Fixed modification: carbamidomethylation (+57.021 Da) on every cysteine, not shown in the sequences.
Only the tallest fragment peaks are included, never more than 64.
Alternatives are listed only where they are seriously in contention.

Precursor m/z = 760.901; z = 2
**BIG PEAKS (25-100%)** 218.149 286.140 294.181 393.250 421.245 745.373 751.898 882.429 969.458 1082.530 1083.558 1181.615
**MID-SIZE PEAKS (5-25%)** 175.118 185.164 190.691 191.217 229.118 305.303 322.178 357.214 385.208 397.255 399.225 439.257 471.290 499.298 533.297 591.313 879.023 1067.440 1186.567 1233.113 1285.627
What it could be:
1. EPIVISHPDSEVAK, 0.99
Calculated mass: 1519.7882 Da
Explained intensity: 62%
Bond coverage: 7 of 13
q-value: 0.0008
From protein: Iron-sulfur cluster carrier protein (mrp, O66946)
Neutral mass: 1519.787 Da
Termini: one end was not made by the enzyme
Marked peaks: 218.149 (y2) | 533.297 (y5) | 745.373 (y7) | 882.429 (y8) | 969.458 (y9) | 1082.530 (y10) | 1181.615 (y11) | 591.313 (y11^2+) | 439.257 (b4) | 322.178 (b3-H2O) | 421.245 (b4-H2O) | 1186.567 (b11-H2O) | 1285.627 (b12-H2O) | 751.898 (p-H2O^2+) | 229.118 (int(EV))

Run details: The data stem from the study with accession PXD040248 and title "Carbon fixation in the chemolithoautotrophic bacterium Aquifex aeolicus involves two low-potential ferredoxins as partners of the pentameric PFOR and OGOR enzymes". The material is from Aquifex aeolicus. Sample details: strain: VF5; material: cells; medium: SME mineral medium with thiosulfate under H2/CO2; time: late exponential phase; extract: total protein extract (5% SDS), S-Trap digestion. Protease used: trypsin. The instrument in this experiment was Q Exactive; ions were fragmented by HCD.